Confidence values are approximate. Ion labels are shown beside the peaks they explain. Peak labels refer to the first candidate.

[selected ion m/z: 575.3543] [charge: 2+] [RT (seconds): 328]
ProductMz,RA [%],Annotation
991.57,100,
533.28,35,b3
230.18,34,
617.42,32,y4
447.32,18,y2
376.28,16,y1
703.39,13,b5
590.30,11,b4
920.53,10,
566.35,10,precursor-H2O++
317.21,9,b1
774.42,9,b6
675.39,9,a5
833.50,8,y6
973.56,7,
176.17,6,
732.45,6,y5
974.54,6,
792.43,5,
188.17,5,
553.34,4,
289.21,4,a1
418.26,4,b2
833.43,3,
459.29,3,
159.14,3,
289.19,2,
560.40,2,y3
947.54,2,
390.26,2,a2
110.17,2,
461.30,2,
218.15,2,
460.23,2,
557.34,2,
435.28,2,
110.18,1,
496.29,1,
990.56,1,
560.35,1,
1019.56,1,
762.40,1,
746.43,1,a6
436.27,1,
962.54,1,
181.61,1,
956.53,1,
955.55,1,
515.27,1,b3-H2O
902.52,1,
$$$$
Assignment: (+229.16)-STDGIAK(+229.16), 99%
PTMs: a TMT 6/10/11-plex tag on the N-terminus and a TMT 6/10/11-plex tag on K7
Monoisotopic mass: 1148.6807 Da
Intensity explained: 47%
Backbone bonds with an ion: 6 of 6
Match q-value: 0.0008
Protein: 1,4-dihydroxy-2-naphthoyl-CoA synthase (menB, P0ABU0)
Order not fixed by the main ion series: none

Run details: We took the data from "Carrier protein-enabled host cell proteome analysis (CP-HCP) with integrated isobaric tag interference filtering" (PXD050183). Sample organism: Escherichia coli. The sample: strain: DH5-alpha; material: cell lysate digest; medium: LB broth. The digest was prepared with trypsin. Measured on Orbitrap Fusion (HCD).